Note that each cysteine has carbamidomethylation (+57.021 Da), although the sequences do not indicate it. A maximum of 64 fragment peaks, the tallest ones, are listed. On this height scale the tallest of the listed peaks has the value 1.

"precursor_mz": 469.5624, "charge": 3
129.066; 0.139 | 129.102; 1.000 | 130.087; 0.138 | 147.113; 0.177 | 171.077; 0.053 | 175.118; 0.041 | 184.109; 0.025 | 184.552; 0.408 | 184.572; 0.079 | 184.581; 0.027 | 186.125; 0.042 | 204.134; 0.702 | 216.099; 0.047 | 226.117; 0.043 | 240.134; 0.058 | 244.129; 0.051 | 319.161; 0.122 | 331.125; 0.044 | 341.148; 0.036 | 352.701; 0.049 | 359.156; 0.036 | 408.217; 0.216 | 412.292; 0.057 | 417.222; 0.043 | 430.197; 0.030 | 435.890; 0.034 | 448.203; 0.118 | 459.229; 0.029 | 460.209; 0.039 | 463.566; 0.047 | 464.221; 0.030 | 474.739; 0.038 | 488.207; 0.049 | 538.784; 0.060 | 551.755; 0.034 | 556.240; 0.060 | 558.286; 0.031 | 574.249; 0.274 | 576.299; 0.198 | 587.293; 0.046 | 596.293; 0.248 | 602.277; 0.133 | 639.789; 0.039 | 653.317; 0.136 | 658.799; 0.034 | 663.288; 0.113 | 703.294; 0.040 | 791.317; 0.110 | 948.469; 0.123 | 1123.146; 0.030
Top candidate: TNDKDEKKEDGK, probability 0.99
PTMs: none
Elemental formula: C56H95N17O25
Calculated mass: 1405.6685 Da
Protein match: Serrate RNA effector molecule homolog (SRRT, Q9BXP5)
Position in protein: 302-313
Organism: Homo sapiens
Observed mass: 1405.665 Da
Annotation: {"y1": 147.11, "y2": 204.13, "y3": 319.16, "y4": 448.20, "y5": 576.30, "y6^2": 352.70, "y7^2": 417.22, "y8": 948.47, "y8^2": 474.74, "y9^2": 538.78, "y10^2": 596.29, "y11^2": 653.32, "b2": 216.10, "b3": 331.13, "b5": 574.25, "b6": 703.29, "b10^2": 602.28, "y1-18": 129.10, "y1-17": 130.09, "y2-18": 186.13, "y4-18": 430.20, "y5-18": 558.29, "y7-18^2": 408.22, "y10-18^2": 587.29, "b5-18": 556.24, "parent-18^3": 463.57, "internal-DK": 244.13, "internal-DKD": 359.16}

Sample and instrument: Origin (species): Homo sapiens. Conditions of this sample: material: high-grade serous ovarian tumour tissue; clinical group: high-grade serous ovarian cancer. Proteins were proteolysed with trypsin. Fragmentation | HCD.